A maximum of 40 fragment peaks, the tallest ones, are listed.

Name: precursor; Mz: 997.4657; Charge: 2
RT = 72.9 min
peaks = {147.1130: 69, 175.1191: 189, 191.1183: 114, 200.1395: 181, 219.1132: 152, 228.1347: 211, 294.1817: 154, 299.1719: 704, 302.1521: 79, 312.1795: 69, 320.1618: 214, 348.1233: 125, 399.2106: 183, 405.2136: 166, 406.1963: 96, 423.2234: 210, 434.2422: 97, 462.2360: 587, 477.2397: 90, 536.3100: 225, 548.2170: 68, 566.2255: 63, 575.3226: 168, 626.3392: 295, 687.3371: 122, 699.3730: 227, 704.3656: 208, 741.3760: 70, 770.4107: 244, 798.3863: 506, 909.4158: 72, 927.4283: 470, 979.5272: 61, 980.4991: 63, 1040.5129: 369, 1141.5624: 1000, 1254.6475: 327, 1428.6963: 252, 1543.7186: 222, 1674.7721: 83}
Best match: AFTMDC(pam)ITLEGDQVSHR
Probability correct: 99%
PTMs: propionamide on C6; Molecular formula: C83H132N24O29S2; Theoretical neutral mass: 1992.9033 Da; Error: +6.8 ppm; Intensity explained: 60%; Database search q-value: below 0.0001; Protein match: Structural maintenance of chromosomes protein 3 (SMC3, Q9UQE7); Protein's organism: Homo sapiens; Stretches of unproven order: A1-F2, G11-D12, Q13-V14
Fragment ions:
m/z 175.1191: y1
m/z 191.1183: a2
m/z 200.1395: internal-QV-CO
m/z 219.1132: b2
m/z 228.1347: internal-QV
m/z 302.1521: b3-H2O
m/z 312.1795: y2
m/z 320.1618: b3
m/z 348.1233: internal-TMD
m/z 399.2106: y3
m/z 548.2170: b5-H2O
m/z 566.2255: b5
m/z 626.3392: y5
m/z 798.3863: y7
m/z 909.4158: y8-H2O
m/z 927.4283: y8
m/z 1040.5129: y9
m/z 1141.5624: y10
m/z 1254.6475: y11
m/z 1428.6963: y12
m/z 1543.7186: y13
m/z 1674.7721: y14

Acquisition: The analysed material came from Homo sapiens. Digestion enzyme: trypsin. Recorded with HCD fragmentation (instrument: Q Exactive HF).